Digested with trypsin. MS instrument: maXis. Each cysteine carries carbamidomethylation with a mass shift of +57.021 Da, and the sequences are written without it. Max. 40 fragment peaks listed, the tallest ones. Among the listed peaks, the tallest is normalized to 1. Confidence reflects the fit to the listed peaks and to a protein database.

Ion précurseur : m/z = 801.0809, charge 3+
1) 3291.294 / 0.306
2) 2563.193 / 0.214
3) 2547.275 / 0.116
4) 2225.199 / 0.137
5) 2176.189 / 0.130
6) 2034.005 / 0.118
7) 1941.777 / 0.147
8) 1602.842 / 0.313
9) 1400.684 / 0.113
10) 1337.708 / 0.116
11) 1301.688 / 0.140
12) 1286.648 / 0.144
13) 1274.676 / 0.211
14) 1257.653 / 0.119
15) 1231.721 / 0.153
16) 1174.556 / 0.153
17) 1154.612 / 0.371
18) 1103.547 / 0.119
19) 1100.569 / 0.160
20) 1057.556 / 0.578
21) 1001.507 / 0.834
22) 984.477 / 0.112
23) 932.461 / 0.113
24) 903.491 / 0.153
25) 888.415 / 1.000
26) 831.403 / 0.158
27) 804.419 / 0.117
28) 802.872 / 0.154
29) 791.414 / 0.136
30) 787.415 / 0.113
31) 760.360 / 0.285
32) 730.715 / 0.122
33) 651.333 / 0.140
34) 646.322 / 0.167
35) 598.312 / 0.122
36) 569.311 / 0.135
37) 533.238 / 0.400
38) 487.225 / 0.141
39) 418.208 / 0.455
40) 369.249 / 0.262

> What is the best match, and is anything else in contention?
  AIIAWMEKNPFVLGANLN(+0.98)GGER (confident)

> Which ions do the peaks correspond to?
b4 369.25; y4 418.21; y5 533.24; y6 646.32; b11++ 651.33; y7 760.36; y8 831.40; y9 888.42; y10-NH3 984.48; y10 1001.51; b9 1057.56; y11 1100.57; b10 1154.61; b11 1301.69

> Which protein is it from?
Adipocyte enhancer-binding protein 1 (AEBP1, Q8IUX7), residues 746 to 767.